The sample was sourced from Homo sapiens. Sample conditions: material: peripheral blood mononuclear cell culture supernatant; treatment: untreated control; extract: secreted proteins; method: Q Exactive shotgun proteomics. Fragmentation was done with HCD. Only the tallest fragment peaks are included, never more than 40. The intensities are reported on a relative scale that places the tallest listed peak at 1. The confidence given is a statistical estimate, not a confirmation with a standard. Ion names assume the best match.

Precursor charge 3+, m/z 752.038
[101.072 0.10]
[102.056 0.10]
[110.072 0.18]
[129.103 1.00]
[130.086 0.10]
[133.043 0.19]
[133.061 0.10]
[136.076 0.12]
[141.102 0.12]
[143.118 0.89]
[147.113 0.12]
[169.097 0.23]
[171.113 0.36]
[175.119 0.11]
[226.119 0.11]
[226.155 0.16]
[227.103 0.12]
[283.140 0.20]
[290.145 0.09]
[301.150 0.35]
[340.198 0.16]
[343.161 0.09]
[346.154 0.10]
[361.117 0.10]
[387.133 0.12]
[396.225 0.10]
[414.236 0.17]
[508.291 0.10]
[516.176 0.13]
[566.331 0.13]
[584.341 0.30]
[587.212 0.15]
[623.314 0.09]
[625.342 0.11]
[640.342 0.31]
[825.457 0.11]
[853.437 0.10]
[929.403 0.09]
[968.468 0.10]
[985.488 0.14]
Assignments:
133.06 → y1 +N
301.15 → y3 +PA
640.34 → y6 +PKN
825.46 → y8 +GK
985.49 → y9 +C(+57.02)
171.11 → b2 +AV
343.16 → b4 +GD
584.34 → b6 +KL
283.14 → y3-H2O
623.31 → y6-NH3
968.47 → y9-NH3
566.33 → b6-H2O
143.12 → a2
340.20 → internal PKN
346.15 → internal C(+57.02)GK
361.12 → internal C(+57.02)EA
387.13 → internal PEC(+57.02)
414.24 → internal GDKL
508.29 → internal PKNPA
516.18 → internal PEC(+57.02)E
587.21 → internal PEC(+57.02)EA
102.06 → imm(E)
133.04 → imm(C(cam))
Candidates: {"AVGDKLPEC(+57.02)EAVC(+57.02)GKPKNPAN": 0.90}
Modifications: carbamidomethylation on C9 and carbamidomethylation on C13 | Calculated mass: 2253.0882 Da | Bond coverage: 8 of 20 | Observed mass: 2253.092 Da